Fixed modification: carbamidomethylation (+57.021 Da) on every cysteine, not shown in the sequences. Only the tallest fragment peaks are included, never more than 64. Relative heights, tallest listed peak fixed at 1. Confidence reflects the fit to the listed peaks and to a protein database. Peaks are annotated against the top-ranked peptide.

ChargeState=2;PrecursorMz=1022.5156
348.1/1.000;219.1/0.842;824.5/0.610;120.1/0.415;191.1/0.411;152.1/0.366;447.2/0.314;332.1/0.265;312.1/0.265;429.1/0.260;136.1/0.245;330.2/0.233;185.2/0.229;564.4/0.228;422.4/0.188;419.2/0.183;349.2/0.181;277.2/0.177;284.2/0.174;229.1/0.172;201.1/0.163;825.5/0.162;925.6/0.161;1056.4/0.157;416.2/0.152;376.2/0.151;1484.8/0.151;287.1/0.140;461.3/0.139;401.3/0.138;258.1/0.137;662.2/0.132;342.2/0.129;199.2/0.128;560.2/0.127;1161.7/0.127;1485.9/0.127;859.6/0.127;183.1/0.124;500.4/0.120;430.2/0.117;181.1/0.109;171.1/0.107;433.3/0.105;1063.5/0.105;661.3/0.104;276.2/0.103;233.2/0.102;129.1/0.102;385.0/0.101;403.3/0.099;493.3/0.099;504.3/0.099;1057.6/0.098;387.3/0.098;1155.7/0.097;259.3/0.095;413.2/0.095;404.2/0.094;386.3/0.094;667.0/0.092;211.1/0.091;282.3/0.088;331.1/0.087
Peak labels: 422.4 = y3, 493.3 = y4, 564.4 = y5, 824.5 = y7, 925.6 = y8, 1056.4 = y9, 1155.7 = y10, 1484.8 = y13, 219.1 = b2, 348.1 = b3, 447.2 = b4, 560.2 = b5, 129.1 = y1-H2O, 258.1 = y2-NH3, 201.1 = b2-H2O, 330.2 = b3-H2O, 429.1 = b4-H2O, 191.1 = a2, 419.2 = a4, 120.1 = F immonium, 136.1 = Y immonium, 825.5 = y7 13C, 1485.9 = y13 13C
Call: AFEVLPTMVMTPYAAFQK
Assignment confidence: secure
Calculated monoisotopic mass: 2043.0209 Da
Share of listed intensity explained: 54%
Bond coverage: 11 of 17
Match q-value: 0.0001
Protein match: Inducible lysine decarboxylase (cadA, P0A9H4)
Residues: 609-626

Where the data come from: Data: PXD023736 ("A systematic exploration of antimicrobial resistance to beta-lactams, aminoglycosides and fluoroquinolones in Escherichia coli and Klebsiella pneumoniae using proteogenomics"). The sample was obtained from Escherichia coli. Overnight Mueller-Hinton II broth cultures pelleted; lysis in deoxycholate buffer with heat and sonication, reduction, alkylation, acetone precipitation, trypsin digestion; nano-LC C18 90-min gradient, Orbitrap Fusion Lumos DDA, HCD with ion trap MS/MS. The sample: material: cell pellet; medium: Mueller-Hinton II broth; time: overnight culture. Digestion of the proteins employed trypsin. Acquisition details: instrument Orbitrap Fusion Lumos, fragmentation HCD. Fragment m/z values are accurate only to about 0.5.